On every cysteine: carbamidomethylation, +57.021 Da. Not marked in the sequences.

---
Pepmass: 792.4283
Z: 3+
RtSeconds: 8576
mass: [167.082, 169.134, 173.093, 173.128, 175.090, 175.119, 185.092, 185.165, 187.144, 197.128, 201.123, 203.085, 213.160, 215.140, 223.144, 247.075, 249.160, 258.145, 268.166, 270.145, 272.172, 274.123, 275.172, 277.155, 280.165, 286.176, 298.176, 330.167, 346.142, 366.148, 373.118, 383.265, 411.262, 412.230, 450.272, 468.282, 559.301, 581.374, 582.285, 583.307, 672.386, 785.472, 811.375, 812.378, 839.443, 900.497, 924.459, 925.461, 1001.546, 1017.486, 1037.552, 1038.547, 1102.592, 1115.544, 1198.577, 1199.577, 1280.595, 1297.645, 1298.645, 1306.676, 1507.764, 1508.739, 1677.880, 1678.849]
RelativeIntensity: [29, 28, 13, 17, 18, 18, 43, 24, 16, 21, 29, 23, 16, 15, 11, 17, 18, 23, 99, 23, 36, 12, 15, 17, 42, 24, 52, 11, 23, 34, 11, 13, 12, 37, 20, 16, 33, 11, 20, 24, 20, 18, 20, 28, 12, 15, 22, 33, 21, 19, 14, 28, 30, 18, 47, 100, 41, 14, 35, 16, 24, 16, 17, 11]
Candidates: {"SSIPSIIGISNGFTTDLLFHQK": "99%"}
PTMs: none | Molecular formula: C108H171N27O33 | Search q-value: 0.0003 | Source protein: Uncharacterized protein R05D3.9 (R05D3.9/R05D3.10, P34542) | Residues: 458-479
Peak assignments:
mz,ion
258.145,y2-NH3
270.145,b3-H2O
275.172,y2
412.230,y3
559.301,y4
672.386,y5
785.472,y6
839.443,y15++
900.497,y7
1001.546,y8
1102.592,y9
1306.676,y11
1507.764,y13
1677.880,y15

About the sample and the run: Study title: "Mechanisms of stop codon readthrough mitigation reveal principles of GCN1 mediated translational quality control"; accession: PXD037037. Species in the dataset: Caenorhabditis elegans and Homo sapiens. enzyme=trypsin. The fragmentation method was HCD, and the measurements were made on Q Exactive HF.